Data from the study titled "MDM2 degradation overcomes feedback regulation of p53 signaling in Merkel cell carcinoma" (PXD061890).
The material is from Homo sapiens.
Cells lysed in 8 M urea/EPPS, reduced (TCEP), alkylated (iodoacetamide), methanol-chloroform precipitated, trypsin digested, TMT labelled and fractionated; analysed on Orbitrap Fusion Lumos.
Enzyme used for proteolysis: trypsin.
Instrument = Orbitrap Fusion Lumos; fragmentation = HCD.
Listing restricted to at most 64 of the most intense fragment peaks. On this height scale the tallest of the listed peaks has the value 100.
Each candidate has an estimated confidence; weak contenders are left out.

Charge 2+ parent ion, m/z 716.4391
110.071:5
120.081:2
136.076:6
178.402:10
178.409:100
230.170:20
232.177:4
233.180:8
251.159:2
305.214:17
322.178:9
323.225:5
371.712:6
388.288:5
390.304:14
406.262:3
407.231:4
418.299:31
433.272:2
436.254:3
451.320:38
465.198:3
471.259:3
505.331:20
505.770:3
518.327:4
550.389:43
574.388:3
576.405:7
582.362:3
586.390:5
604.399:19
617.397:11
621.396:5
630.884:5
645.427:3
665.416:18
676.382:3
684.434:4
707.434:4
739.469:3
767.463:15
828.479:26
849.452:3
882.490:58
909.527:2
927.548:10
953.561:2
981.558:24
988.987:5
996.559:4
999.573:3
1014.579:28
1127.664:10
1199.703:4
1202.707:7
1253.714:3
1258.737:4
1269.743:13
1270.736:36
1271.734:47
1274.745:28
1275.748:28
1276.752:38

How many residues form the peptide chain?
7 residues long.

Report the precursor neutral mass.
Computed: 1430.864 Da. Method: (m/z − 1.00728) × 2.

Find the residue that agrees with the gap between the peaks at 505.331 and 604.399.
Between the peaks lies a gap of 99.068, matching valine (V), for which the residue mass is 99.068.

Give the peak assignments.
b5 = 882.49 | y2 = 550.39 | y1 = 451.32 | b1 = 418.30 | y6 = 1014.58 | y4 = 828.48 | b6 = 981.56 | b2 = 505.33 | b3 = 604.40 | y3 = 665.42 | whole tag = 305.21 | b4 = 767.46 | a1 = 390.30 | y5 = 927.55 | a3 = 576.41 | Y immonium = 136.08 | b3-H2O = 586.39 | p-H2O²⁺ = 707.43 | a4 = 739.47 | internal SVYD = 465.20 | a6 = 953.56

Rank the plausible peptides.
[+304.2071]-LSVYDVK[+304.2071]
ID confidence: 99%